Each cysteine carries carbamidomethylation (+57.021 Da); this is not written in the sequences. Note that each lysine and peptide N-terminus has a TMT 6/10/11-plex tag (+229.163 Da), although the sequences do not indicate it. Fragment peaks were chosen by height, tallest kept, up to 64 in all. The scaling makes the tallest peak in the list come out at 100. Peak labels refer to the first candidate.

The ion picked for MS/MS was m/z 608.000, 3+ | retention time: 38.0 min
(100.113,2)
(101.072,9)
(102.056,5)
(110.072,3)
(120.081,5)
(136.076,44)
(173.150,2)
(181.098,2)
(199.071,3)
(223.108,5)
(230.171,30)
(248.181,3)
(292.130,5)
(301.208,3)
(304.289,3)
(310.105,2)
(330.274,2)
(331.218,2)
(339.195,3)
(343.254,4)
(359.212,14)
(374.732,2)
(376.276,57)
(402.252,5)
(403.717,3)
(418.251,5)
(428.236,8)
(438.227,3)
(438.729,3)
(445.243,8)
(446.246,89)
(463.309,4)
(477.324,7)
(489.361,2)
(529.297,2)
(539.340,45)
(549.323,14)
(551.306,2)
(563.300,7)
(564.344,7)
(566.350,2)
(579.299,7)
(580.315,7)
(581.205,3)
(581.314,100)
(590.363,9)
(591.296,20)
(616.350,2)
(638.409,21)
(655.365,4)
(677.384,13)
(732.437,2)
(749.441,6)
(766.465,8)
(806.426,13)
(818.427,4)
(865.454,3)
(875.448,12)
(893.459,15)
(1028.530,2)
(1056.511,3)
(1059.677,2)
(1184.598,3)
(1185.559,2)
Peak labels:
y1 +K 376.276
y2 +Y 539.340
y3 +V 638.409
y4 +Q 766.465
b1 +A 301.208
b2 +T 402.252
b3 +F 549.323
b4 +Q 677.384
b5 +E 806.426
b6 +S 893.459
y4-NH3 749.441
b6-H2O 875.448
imm Q 101.072
imm E 102.056
imm F 120.081
imm Y 136.076
tag ion 230.171
Top hit: ATFQESYQVYK, probability 99%
Modifications: only the fixed ones
Theoretical neutral mass: 1820.9714 Da
Explained intensity: 44%
Protein match: Arginyl-tRNA--protein transferase 1 (Ate1, A0A8I6AL43)
Species: Rattus norvegicus
Precursor neutral mass: 1820.978 Da
Order not shown by the fragments: none

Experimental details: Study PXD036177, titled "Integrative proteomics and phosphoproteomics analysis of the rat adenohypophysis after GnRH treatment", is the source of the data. Sample: Rattus norvegicus. Sample conditions: material: adenohypophysis; multiplexed conditions: negative control and GnRH (gonadorelin) treated. Proteolysis: trypsin. Fragment spectra were generated by HCD and measured on Q Exactive HF.